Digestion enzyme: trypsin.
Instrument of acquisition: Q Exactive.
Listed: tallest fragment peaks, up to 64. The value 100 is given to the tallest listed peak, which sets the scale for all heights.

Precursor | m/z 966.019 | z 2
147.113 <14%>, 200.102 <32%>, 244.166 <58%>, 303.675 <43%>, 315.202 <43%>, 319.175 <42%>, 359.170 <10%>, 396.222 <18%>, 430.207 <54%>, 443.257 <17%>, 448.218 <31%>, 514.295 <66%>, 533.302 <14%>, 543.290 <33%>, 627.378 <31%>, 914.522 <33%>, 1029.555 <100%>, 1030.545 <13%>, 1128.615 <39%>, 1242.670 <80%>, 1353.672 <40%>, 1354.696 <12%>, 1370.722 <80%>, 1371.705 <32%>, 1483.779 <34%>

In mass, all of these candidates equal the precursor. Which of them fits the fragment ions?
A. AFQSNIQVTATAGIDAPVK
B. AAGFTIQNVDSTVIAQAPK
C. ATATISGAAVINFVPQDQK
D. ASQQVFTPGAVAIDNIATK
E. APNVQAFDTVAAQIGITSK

The answer is B.

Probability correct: 99%
Explained peaks:
y10	1029.555
y12	1242.670
y13	1370.722
y5	514.295
y2	244.166
b5-H2O	430.207
y3	315.202
y11	1128.615
b6-H2O	543.290
y9	914.522
b3	200.102
b5	448.218
y6	627.378
y4	443.257
y1	147.113